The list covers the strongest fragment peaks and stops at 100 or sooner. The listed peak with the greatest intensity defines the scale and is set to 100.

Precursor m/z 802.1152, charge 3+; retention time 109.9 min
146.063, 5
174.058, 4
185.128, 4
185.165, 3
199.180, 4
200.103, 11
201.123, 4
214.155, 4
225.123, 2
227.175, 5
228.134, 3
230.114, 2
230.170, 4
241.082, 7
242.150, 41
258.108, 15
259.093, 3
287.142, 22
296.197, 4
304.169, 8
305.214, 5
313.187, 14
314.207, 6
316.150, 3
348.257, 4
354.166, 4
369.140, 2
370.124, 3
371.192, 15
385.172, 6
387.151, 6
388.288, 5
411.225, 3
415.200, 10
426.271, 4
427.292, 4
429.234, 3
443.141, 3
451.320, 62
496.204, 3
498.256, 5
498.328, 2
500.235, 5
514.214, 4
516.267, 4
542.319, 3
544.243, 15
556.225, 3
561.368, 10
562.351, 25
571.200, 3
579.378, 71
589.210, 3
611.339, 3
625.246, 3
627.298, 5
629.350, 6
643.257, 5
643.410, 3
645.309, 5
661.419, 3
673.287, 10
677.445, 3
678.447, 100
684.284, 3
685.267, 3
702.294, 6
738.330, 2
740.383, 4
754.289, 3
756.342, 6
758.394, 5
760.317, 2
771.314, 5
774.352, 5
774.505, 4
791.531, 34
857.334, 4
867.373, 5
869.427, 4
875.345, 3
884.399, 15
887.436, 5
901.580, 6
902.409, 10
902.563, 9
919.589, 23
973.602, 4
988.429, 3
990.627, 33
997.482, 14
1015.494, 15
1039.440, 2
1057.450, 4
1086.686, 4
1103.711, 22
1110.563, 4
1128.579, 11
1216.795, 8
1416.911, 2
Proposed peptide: (ac)-MLQEESDLSLIIAQIVQK(tmtpro)
Est. probability: 99%
Chemical formula: C100[13C]7H183N23[15N]2O34S; Calculated mass: 2403.3256 Da; Precursor mass error: -0.7 ppm; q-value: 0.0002; Protein match: TBC1 domain family, member 19 (Tbc1d19, A6IJF4); Position in protein: 1-18; Species: Rattus norvegicus
Assigned peaks: y1 = 451.320, y2 = 579.378, y3 = 678.447, y4 = 791.531, y5 = 919.589, y6 = 990.627, y7 = 1103.711, y8 = 1216.795, y10 = 1416.911, b1 = 174.058, b2 = 287.142, b3 = 415.200, b4 = 544.243, b5 = 673.287, b6 = 760.317, b7 = 875.345, b8 = 988.429, y2-H2O = 561.368, y2-NH3 = 562.351, y3-NH3 = 661.419, y4-NH3 = 774.505, y5-NH3 = 902.563, y6-NH3 = 973.602, y7-NH3 = 1086.686, b7-H2O = 857.334, b9-H2O = 1057.450, a1 = 146.063, internal IA = 185.128, internal LI-CO = 199.180, internal AQ = 200.103, internal LS = 201.123, internal LQ-CO = 214.155, internal LI = 227.175, internal VQ = 228.134, internal QE-CO = 230.114, internal EE-H2O = 241.082, internal LQ = 242.150, internal QE = 258.108, internal EE = 259.093, internal LSL-H2O = 296.197, internal IAQ = 313.187, internal LSL = 314.207, internal SDL = 316.150, internal QEE-H2O = 369.140, internal LQE = 371.192, internal QEE = 387.151, internal IIAQ = 426.271, internal LSLI = 427.292, internal DLSL = 429.234, internal LQEE = 500.235, tag ion = 305.214

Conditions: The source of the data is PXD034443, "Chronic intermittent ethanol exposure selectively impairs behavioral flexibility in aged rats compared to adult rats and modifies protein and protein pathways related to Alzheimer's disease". Sample organism: Rattus norvegicus. Sample details: material: hippocampus; time: young adult (8 weeks old at start); tmt mix: ethanol gavage and water gavage rats; fraction: 6. Digest: trypsin. Data acquired on Q Exactive HF.